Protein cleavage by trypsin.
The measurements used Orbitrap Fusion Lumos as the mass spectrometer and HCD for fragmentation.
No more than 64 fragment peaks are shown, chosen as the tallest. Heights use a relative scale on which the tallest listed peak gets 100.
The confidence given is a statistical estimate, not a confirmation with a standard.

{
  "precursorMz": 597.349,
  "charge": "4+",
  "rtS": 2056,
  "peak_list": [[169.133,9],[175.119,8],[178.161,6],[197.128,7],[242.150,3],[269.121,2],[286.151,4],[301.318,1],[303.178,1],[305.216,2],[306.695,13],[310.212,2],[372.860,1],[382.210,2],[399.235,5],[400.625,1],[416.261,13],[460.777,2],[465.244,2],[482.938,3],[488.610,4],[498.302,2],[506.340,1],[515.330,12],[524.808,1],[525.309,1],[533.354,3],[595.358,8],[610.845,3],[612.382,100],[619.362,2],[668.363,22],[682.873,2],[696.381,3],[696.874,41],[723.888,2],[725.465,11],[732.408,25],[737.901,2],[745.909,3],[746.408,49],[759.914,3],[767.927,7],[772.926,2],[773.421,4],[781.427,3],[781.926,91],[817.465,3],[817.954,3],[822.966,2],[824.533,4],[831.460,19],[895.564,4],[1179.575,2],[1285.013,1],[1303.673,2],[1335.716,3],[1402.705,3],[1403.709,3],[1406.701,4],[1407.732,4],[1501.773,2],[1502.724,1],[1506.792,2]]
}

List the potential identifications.
TTRK(+304.21)EQTADGVAVIPVLQR
Assignment confidence: 99%

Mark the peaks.
y1 +R (175.119); y2 +Q (303.178); y3 +L (416.261); y4 +V (515.330); y5 +P (612.382); y5²⁺ (306.695); y6 +I (725.465); y7 +V (824.533); y8 +A (895.564); y12²⁺ (619.362); b5²⁺ (460.777); b6²⁺ +Q (524.808); b8²⁺ +TA (610.845); b9 +D (1335.716); b9²⁺ (668.363); b10²⁺ +G (696.874); b11²⁺ +V (746.408); b12²⁺ +A (781.926); b13²⁺ +V (831.460); y2-NH3 (286.151); y3-NH3 (399.235); y4-NH3 (498.302); y5-NH3 (595.358); b11-NH3²⁺ (737.901); b12-H2O²⁺ (772.926); internal PV-CO (169.133); internal PV (197.128); internal LQ (242.150); internal VIP (310.212); tag ion (305.216); b6²⁺+i (525.309); b12-H2O²⁺+i (773.421)